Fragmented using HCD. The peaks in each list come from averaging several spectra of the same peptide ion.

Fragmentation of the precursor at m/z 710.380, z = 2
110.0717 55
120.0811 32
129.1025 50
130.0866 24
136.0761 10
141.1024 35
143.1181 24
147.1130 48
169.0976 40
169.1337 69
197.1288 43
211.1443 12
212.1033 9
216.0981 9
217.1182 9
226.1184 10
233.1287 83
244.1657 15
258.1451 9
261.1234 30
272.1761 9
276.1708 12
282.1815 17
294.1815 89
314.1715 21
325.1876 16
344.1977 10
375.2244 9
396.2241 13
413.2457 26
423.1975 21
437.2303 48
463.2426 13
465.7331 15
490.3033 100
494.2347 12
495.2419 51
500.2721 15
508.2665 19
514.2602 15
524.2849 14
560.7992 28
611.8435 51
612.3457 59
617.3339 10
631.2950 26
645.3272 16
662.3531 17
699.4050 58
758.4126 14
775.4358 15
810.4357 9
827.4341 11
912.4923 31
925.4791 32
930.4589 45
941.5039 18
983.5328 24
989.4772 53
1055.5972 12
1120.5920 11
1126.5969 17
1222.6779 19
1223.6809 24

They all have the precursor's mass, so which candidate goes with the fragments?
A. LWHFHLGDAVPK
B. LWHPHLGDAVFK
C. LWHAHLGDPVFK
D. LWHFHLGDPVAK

Candidate C: LWHAHLGDPVFK. Per candidate, the matched b and y ions number 7 for A, 9 for B, 16 for C and 6 for D.

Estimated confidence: almost certain, 99%
Assignments: {"110.0717": "imm H", "120.0811": "imm F", "129.1025": "y1-H2O", "130.0866": "y1-NH3", "147.1130": "y1", "272.1761": "a2", "276.1708": "y2-H2O", "294.1815": "y2", "344.1977": "int(PVF)", "423.1975": "int(HLGD)", "437.2303": "b3", "465.7331": "b8^2+", "490.3033": "y4", "508.2665": "b4", "514.2602": "b9^2+", "560.7992": "y10^2+", "617.3339": "a5", "645.3272": "b5", "662.3531": "y6", "758.4126": "b6", "775.4358": "y7", "912.4923": "y8", "930.4589": "b8", "983.5328": "y9", "1120.5920": "y10"}